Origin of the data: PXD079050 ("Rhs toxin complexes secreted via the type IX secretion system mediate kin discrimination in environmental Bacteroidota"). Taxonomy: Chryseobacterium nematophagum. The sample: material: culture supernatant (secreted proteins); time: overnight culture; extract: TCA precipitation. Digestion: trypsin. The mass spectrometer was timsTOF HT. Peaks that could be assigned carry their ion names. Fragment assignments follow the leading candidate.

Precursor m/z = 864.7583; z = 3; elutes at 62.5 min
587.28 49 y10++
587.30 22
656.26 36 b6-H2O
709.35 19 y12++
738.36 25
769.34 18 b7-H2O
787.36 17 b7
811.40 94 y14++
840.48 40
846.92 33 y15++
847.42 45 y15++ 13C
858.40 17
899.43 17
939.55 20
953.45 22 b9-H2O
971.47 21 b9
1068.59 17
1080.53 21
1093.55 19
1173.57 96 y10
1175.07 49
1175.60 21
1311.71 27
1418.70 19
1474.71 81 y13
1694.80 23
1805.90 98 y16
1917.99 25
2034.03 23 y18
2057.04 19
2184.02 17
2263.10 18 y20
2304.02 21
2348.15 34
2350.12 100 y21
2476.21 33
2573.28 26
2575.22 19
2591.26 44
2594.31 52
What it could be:
1. ELSDNDILAFGPFPADSFFQPHK	fairly high
PTMs: none; Formula: C121H170N28O36; Error: +7.6 ppm; Protein's organism: Chryseobacterium nematophagum; Measured neutral mass: 2591.253 Da